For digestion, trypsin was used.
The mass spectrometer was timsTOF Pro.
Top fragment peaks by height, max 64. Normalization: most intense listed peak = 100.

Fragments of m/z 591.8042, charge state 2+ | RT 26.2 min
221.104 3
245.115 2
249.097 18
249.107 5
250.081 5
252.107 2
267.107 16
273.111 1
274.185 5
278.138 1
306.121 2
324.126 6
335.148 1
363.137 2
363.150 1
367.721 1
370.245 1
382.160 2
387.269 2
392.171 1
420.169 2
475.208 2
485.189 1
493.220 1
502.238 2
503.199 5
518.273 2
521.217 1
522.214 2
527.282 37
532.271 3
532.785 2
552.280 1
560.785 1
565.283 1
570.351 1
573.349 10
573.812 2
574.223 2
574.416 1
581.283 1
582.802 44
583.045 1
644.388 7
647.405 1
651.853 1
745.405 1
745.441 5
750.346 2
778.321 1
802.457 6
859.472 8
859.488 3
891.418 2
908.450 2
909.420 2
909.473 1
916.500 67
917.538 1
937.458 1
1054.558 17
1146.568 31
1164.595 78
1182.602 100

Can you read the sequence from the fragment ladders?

The 2+ precursor ion, m/z 591.8042, has neutral mass 1181.594 Da.

y ladder from the C-terminus, baseline water + proton = 19.018:
y2 274.185: +255.167 = perhaps R + V (order unknown)
y3 387.269: +113.084 = L/I
y4 573.349: +186.080 = W
y5 644.388: +71.039 = A
y6 745.441: +101.053 = T
y7 802.457: +57.016 = G
y8 859.472: +57.015 = G
y9 916.500: +57.028 = G
Last y ion to MH+: 266.10 = perhaps E + H (order unknown)

Starting from a proton (1.007), the b series reads from the N-terminus:
b2 267.107: +266.100 = perhaps E + H (order unknown)
b3 324.126: +57.019 = G
b? 909.420: +585.294 = a gap that this step does not resolve
From the last b ion to the whole peptide (MH+ - H2O): 255.17 = perhaps R + V (order unknown)

Reading, N- to C-terminus: <266.100>GGGTAWL<255.167> (unresolved stretches are given as masses). I and L are not distinguished.

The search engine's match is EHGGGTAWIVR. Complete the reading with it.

266.100: EH, 266.102 by calculation
255.167: VR, 255.170 by calculation
Peptide mass: 1181.594 Da (calculated).

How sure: very strong, 99%
Fragment assignments: 249.097: b2-H2O | 252.107: HGG internal | 267.107: b2 | 274.185: y2 | 306.121: b3-H2O | 324.126: b3 | 363.137: b4-H2O | 370.245: y3-NH3 | 387.269: y3 | 420.169: b5-H2O | 518.273: y10-H2O²⁺ | 521.217: b6-H2O | 527.282: y10²⁺ | 573.349: y4 | 582.802: precursor-H2O²⁺ | 644.388: y5 | 745.441: y6 | 778.321: b8-H2O | 802.457: y7 | 859.472: y8 | 891.418: b9-H2O | 909.420: b9 | 916.500: y9 | 1182.602: precursor